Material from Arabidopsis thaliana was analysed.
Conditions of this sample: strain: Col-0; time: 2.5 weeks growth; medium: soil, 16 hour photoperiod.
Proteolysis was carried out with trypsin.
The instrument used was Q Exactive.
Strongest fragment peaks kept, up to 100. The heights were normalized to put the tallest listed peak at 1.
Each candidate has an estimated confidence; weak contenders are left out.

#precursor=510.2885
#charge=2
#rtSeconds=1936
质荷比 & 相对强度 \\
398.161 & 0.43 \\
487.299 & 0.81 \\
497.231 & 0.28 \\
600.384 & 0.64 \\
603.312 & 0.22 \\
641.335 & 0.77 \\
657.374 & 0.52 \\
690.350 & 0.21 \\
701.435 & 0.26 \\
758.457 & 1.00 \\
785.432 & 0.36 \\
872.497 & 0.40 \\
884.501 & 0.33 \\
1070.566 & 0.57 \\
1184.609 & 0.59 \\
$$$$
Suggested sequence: FNGTLALAGR (high)
Elemental formula: C45H74N14O13 | Calculated monoisotopic mass: 1018.5560 Da | Share of listed intensity explained: 42% | Backbone bonds with an ion: 5 of 9 | From protein: Photosystem II CP43 reaction center protein (psbC, P56778) | Taxon: Arabidopsis thaliana | Order not shown by the fragments: A6-R10
Peak labels: y8 (758.457) | y5 (487.299) | y6 (600.384) | y9 (872.497) | y7 (701.435)